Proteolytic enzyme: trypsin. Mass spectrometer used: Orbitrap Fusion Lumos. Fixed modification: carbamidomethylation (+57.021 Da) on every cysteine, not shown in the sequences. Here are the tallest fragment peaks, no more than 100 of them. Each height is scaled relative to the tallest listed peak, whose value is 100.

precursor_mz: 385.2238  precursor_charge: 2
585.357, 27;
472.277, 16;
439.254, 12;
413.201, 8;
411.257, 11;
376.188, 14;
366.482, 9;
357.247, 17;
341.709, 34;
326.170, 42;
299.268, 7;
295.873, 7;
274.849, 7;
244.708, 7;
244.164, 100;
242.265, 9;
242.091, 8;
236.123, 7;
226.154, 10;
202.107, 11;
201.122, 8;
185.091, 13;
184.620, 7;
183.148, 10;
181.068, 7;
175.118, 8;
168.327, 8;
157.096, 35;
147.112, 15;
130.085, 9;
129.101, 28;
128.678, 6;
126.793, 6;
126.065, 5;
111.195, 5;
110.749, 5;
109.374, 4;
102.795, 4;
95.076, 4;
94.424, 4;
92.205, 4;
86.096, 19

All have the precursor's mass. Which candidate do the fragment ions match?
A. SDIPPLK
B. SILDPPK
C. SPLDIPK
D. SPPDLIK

The answer is C. The b and y ion matches total 4 for A, 4 for B, 8 for C and 4 for D.

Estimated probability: 99%
Peak annotations: 86.096 [Imm-L/I]; 129.101 [y1-H2O]; 130.085 [y1-NH3]; 147.112 [y1]; 157.096 [a2]; 185.091 [b2]; 226.154 [y2-H2O]; 244.164 [y2]; 326.170 [internal-PLD]; 341.709 [y6^2]; 357.247 [y3]; 413.201 [b4]; 439.254 [internal-PLDI]; 472.277 [y4]; 585.357 [y5]